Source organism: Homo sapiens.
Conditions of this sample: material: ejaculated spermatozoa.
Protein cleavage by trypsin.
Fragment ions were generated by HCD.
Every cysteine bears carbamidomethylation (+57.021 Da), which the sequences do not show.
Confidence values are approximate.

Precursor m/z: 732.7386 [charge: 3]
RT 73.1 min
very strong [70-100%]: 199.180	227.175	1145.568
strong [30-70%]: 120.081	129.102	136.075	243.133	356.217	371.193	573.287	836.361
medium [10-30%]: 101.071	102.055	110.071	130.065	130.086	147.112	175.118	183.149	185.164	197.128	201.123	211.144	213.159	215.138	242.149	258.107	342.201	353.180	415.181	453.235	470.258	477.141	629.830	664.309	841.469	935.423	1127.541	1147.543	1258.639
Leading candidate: LLELQELVLPLVGN[+0.9840]HEGHGK (prob. 90%)
Elemental formula: C99H162N26O30
Monoisotopic mass: 2195.1950 Da
Error: -0.5 ppm
Backbone bonds with an ion: 8 of 19
Measured neutral mass: 2195.194 Da
Residues the ladder does not order: L4-V8, P10-L11, G13-N14, H15-G19
Labelled peaks: 101.07 -> imm Q, 102.06 -> imm E, 110.07 -> imm H, 129.10 -> y1-H2O, 130.09 -> y1-NH3, 147.11 -> y1, 183.15 -> int LP-CO, 185.16 -> int LV-CO, 199.18 -> a2, 211.14 -> int LP, 213.16 -> int LV, 215.14 -> int LE-CO, 227.18 -> b2, 242.15 -> int LQ, 243.13 -> int LE, 258.11 -> int QE, 342.20 -> int ELV, 353.18 -> int ELQ-H2O, 356.22 -> b3, 371.19 -> int ELQ, 470.26 -> int QELV, 573.29 -> y11^2, 629.83 -> y12^2, 664.31 -> y6, 836.36 -> y8, 935.42 -> y9, 1127.54 -> y11-H2O, 1145.57 -> y11, 1258.64 -> y12